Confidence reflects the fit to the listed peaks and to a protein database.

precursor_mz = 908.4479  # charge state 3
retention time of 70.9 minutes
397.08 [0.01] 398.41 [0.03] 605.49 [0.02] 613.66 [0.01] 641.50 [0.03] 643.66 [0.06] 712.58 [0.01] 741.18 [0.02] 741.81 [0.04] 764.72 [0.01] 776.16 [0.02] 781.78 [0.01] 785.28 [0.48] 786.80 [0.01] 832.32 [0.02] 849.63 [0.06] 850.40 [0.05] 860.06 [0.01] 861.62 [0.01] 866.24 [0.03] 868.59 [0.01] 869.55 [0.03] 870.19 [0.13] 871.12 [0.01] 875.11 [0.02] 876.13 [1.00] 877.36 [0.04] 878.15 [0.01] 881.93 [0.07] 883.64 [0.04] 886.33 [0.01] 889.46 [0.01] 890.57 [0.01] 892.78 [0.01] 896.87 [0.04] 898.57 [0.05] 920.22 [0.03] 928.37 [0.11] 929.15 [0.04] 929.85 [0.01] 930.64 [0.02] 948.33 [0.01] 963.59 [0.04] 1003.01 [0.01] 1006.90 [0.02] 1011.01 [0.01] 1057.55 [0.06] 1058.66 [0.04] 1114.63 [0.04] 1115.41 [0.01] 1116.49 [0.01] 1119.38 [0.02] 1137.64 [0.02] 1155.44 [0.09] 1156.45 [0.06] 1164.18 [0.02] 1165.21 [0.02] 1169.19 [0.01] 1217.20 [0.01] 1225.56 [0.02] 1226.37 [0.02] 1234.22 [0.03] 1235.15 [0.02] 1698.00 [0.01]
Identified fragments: 605.49 [y7], 928.37 [y10 +PPE], 643.66 [y11++ +K[TMT6plex]], 741.81 [y13++ +PV], 785.28 [y14++ +S], 1006.90 [y19++], 1114.63 [y21++ +SE], 1155.44 [b9], 398.41 [b2-H3PO4], 1057.55 [b9-H3PO4], 1698.00 [b13-H3PO4], 849.63 [b13-H3PO4++], 876.13 [p-H3PO4+++], 1058.66 [b9-H3PO4 isotope], 1156.45 [b9 isotope]
Ranking:
#1 [TMT6plex]-S[Phospho]VSESSPGDSPVK[TMT6plex]PPEGSSGAAR - likely
#2 [TMT6plex]-SVSESS[Phospho]PGDSPVK[TMT6plex]PPEGSSGAAR - long shot
#3 [TMT6plex]-SVS[Phospho]ESSPGDSPVK[TMT6plex]PPEGSSGAAR - long shot
Protein match: Caskin-1 (Caskin1, Q6P9K8)
Position in protein: 423-445
Protein's organism: Mus musculus
Measured neutral mass: 2722.322 Da

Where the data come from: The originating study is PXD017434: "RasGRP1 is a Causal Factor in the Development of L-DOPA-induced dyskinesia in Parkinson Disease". The sample was prepared from Mus musculus. Sample details: material: striatum; treatment: L-DOPA; extract: phosphopeptide enrichment (Fe-NTA). The enzyme used for digestion was trypsin. Recorded with CID fragmentation (instrument: Orbitrap Fusion). Fragment masses are of low resolution, good to about 0.5 m/z.